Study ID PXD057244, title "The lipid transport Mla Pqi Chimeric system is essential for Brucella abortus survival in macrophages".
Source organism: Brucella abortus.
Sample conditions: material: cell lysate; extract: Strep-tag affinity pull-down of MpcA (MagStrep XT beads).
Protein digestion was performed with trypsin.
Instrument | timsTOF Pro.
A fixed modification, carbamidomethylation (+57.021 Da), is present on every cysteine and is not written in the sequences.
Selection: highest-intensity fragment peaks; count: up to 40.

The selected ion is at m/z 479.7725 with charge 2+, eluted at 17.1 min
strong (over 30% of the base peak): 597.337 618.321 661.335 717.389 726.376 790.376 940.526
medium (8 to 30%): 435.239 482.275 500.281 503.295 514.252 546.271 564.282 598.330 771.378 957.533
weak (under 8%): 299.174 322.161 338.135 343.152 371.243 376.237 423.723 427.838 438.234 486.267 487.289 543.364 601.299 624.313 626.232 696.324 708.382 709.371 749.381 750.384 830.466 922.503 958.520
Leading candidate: QIVDQSIR (confident)
Mods: none
Elemental formula: C40H71N13O14
Theoretical neutral mass: 957.5243 Da
Precursor mass error: +6.4 ppm
Explained intensity: 21%
Bonds covered: 4 of 7
Organism: Brucella abortus
Neutral mass: 957.530 Da
Order taken from the database: Q5-R8
Explained peaks: 438.234 -> b4-H2O, 486.267 -> y4-NH3, 503.295 -> y4, 601.299 -> y5-NH3, 618.321 -> y5, 717.389 -> y6, 830.466 -> y7
Probably mixed in: AVEPELM(ox)R, charge 2, m/z 480.75; its peaks: 435.239 -> y3, 564.282 -> y4, 661.335 -> y5, 790.376 -> y6